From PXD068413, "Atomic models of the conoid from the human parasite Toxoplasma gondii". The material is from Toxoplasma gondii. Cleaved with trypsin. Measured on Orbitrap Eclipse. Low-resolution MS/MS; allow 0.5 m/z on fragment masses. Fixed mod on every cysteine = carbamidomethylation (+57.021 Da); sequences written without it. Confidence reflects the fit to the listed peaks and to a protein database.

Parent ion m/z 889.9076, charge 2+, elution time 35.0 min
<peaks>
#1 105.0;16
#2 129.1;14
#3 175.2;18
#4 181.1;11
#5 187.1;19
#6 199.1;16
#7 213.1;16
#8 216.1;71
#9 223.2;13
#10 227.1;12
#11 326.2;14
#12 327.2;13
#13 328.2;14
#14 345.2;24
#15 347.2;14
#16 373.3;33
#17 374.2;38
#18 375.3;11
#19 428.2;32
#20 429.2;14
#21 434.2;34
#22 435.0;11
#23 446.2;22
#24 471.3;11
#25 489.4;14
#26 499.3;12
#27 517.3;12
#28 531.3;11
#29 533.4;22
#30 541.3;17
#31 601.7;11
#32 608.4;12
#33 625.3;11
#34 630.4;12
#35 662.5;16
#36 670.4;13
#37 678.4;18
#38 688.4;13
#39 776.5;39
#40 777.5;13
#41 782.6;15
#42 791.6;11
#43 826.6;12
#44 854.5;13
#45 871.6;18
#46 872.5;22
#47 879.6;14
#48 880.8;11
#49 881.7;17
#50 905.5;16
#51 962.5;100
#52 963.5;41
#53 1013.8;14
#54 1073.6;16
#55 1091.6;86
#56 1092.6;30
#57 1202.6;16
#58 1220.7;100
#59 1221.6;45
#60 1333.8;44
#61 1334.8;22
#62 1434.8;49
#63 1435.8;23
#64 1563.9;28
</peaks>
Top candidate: SQETLEEGENEVSATR
ID confidence: 99%
Alternative assignments: n/a
Modified residues: none
Chemical formula: C70H115N21O33
Intensity explained: 69%
Backbone bonds with an ion: 13 of 15
From protein: Centrosome-associated protein CEP250L1 (CEP250L1, S8F3G6)
Location: 2334-2349
Protein's organism: Toxoplasma gondii
Explained peaks:
y1 +R: 175.2
y3 +AT: 347.2
y4 +S: 434.2
y5 +V: 533.4
y6 +E: 662.5
y7 +N: 776.5
y8 +E: 905.5
y9 +G: 962.5
y10 +E: 1091.6
y11 +E: 1220.7
y12 +L: 1333.8
y13 +T: 1434.8
y14 +E: 1563.9
y14(2+): 782.6
b2 +SQ: 216.1
b3 +E: 345.2
b4 +T: 446.2
b6 +LE: 688.4
y10-H2O: 1073.6
y11-H2O: 1202.6
b2-NH3: 199.1
b3-NH3: 328.2
b4-H2O: 428.2
b5-H2O: 541.3
b6-H2O: 670.4
a5: 531.3
parent-H2O(2+): 880.8
y4 isotope: 435.0
y7 isotope: 777.5
y9 isotope: 963.5
y10 isotope: 1092.6
y11 isotope: 1221.6
y12 isotope: 1334.8
y13 isotope: 1435.8